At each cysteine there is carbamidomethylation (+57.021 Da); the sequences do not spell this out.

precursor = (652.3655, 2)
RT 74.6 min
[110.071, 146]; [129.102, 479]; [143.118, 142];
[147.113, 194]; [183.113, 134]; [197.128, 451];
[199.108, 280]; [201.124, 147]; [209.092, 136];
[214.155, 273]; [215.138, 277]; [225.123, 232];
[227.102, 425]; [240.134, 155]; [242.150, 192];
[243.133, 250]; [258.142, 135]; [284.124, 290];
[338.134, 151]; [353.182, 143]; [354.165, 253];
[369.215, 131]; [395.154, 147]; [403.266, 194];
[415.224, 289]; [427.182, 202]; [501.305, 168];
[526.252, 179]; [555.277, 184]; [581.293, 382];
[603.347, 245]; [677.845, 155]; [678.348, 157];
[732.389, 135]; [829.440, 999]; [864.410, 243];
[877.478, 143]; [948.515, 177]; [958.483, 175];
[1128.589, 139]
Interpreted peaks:
147.11: y1
501.31: y4
877.48: y7
948.52: y8
243.13: b2
129.10: y1-H2O
225.12: b2-H2O
215.14: a2
ID: ELLAFQTPEKK, probability 0.99
PTMs: none
Elemental formula: C60H98N14O18
Calculated mass: 1302.7184 Da
Mass error: -1.5 ppm
Backbone bonds with an ion: 5 of 10
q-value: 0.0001
Source protein: Ubiquitin carboxyl-terminal hydrolase 9X (Usp9x, P70398)
Precursor neutral mass: 1302.716 Da
Stretches of unproven order: E1-L2, F5-T7, P8-K10
Probable second peptide in the scan: QLEVEPEGLEPEAEKQK, charge 3, m/z 651.67; its peaks: b2 242.15, y3 403.27, y5 603.35, y6 732.39, y7 829.44, y8 958.48, y10 1128.59

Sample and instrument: The sample comes from Mus musculus. Enzyme used for proteolysis: trypsin. Instrument: Orbitrap Exploris 480, HCD.